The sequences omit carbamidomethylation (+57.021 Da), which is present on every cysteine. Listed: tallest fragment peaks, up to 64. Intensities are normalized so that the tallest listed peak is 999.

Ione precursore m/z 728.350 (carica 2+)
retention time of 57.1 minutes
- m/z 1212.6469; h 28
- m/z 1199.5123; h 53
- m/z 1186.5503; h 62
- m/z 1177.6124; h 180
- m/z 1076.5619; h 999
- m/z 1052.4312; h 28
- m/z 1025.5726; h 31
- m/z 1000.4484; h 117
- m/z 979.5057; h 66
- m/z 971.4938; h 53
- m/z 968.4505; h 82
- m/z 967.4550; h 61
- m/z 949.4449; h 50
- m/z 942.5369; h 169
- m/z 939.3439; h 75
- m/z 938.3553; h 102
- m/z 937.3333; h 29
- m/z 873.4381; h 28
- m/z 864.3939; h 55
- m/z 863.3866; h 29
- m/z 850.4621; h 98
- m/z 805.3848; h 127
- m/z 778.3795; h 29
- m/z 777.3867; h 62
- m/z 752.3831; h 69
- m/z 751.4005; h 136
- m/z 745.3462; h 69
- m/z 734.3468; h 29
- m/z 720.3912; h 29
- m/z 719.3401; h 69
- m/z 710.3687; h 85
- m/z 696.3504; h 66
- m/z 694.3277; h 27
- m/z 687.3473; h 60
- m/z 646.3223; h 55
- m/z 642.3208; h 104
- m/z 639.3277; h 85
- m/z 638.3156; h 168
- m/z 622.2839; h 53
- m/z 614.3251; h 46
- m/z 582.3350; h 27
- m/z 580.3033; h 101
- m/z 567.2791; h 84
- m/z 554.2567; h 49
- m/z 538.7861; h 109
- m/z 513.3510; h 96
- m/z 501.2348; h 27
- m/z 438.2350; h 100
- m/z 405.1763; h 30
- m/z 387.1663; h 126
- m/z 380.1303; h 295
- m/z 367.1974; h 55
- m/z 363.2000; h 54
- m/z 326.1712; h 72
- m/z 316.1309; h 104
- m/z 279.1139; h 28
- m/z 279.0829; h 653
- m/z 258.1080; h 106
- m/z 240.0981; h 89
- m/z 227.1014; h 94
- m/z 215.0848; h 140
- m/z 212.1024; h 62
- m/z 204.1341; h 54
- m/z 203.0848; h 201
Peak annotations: y2 (204.13); y3 (367.20); y4 (438.24); y5 (567.28); y6 (638.32); y7 (751.40); y8 (850.46); y9 (979.51); y10 (1076.56); y10 2+ (538.79); y11 (1177.61); b2 (279.08); b3 (380.13); y11-H2O 2+ (580.30); b2-CH4SO (215.08); b3-CH4SO (316.13); b9-H2O (1000.45); p-CH4SO 2+ (696.35); p-H2O 2+ (719.34); int. PE (227.10); int. PEV (326.17)
Putative peptide: MM(ox)TPEVLAEAYGK
Estimated probability: 0.55
Runners-up: M(ox)MTPEVLAEAYGK (confidence 0.40)
Protein match: 5'-nucleotidase domain-containing protein 1 (NT5DC1, Q5TFE4)
Taxon: Homo sapiens

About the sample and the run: The sample was taken from Homo sapiens. Conditions of this sample: material: exosomes (extracellular vesicles) from AML blasts; clinical group: acute myeloid leukemia; method: LC-MS/MS, Q Exactive. Digestion enzyme: trypsin. Peptides were fragmented with HCD.